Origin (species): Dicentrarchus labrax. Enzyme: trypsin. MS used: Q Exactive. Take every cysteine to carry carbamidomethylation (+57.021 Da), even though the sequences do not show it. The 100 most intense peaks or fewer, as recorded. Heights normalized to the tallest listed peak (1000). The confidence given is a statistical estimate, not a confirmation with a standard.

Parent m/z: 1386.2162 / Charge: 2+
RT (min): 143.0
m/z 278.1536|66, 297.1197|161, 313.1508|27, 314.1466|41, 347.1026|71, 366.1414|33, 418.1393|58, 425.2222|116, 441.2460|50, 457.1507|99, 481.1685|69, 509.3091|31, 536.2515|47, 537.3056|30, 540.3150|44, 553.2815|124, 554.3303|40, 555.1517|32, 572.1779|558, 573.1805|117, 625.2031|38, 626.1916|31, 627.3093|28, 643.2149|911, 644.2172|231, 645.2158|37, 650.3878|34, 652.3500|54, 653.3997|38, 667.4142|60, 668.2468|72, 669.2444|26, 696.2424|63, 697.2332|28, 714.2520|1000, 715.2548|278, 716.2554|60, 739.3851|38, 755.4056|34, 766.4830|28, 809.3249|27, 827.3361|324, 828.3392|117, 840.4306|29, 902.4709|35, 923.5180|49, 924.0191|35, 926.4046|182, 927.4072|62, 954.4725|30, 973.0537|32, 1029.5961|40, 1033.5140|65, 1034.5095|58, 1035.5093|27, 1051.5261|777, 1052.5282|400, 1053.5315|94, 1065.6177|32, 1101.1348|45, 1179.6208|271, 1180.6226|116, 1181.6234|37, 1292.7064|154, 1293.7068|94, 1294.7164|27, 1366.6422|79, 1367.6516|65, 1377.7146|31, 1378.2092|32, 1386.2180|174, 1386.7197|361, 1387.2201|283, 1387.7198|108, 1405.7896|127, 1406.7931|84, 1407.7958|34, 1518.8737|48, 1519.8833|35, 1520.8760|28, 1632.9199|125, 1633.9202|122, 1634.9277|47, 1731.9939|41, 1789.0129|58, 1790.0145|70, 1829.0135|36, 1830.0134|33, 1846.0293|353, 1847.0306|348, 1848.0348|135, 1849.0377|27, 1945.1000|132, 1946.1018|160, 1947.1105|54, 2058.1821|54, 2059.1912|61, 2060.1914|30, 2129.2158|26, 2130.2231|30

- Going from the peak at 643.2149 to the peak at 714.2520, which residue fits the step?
  The gap amounts to 71.0371; the matching residue is alanine (A) at residue mass 71.0371.

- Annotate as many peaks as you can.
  {"278.1536": "y2+", "425.2222": "y3+", "553.2815": "y4+", "652.3500": "y5+", "739.3851": "y6+", "840.4306": "y7+", "954.4725": "y8+", "1051.5261": "y9+", "1179.6208": "y10+", "1292.7064": "y11+", "1405.7896": "y12+", "1518.8737": "y13+", "1632.9199": "y14+", "1731.9939": "y15+", "1789.0129": "y16+", "1846.0293": "y17+", "923.5180": "y17++", "1945.1000": "y18+", "973.0537": "y18++", "2058.1821": "y19+", "1029.5961": "y19++", "2129.2158": "y20+", "297.1197": "b3+", "457.1507": "b4+", "572.1779": "b5+", "643.2149": "b6+", "714.2520": "b7+", "827.3361": "b8+", "926.4046": "b9+", "1366.6422": "b14+", "536.2515": "y4-NH3+", "1033.5140": "y9-H2O+", "1829.0135": "y17-NH3+", "555.1517": "b5-NH3+", "625.2031": "b6-H2O+", "626.1916": "b6-NH3+", "696.2424": "b7-H2O+", "809.3249": "b8-H2O+", "1377.7146": "precursor-NH3++", "1386.2180": "precursor++", "313.1508": "int(PNT)", "347.1026": "int(CDA)", "418.1393": "int(CDAA)", "441.2460": "int(KPNT)", "627.3093": "int(PNTSVQ)", "573.1805": "b5+ iso1", "644.2172": "b6+ iso1", "645.2158": "b6+ iso2", "715.2548": "b7+ iso1", "716.2554": "b7+ iso2", "828.3392": "b8+ iso1", "924.0191": "y17++ iso1", "927.4072": "b9+ iso1", "1034.5095": "y9-H2O+ iso1", "1035.5093": "y9-H2O+ iso2", "1052.5282": "y9+ iso1", "1053.5315": "y9+ iso2", "1180.6226": "y10+ iso1", "1181.6234": "y10+ iso2", "1293.7068": "y11+ iso1", "1294.7164": "y11+ iso2", "1367.6516": "b14+ iso1", "1378.2092": "precursor-NH3++ iso1", "1386.7197": "precursor++ iso1", "1387.2201": "precursor++ iso2", "1387.7198": "precursor++ iso3", "1406.7931": "y12+ iso1", "1407.7958": "y12+ iso2", "1519.8833": "y13+ iso1", "1520.8760": "y13+ iso2", "1633.9202": "y14+ iso1", "1634.9277": "y14+ iso2", "1790.0145": "y16+ iso1", "1830.0134": "y17-NH3+ iso1", "1847.0306": "y17+ iso1", "1848.0348": "y17+ iso2", "1849.0377": "y17+ iso3", "1946.1018": "y18+ iso1", "1947.1105": "y18+ iso2", "2059.1912": "y19+ iso1", "2060.1914": "y19+ iso2", "2130.2231": "y20+ iso1"}

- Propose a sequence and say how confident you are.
  [Gln->pyro-Glu]-QGQCDAALVGGVNLLLKPNTSVQFMK
Match probability: 0.99
Close rivals: n/a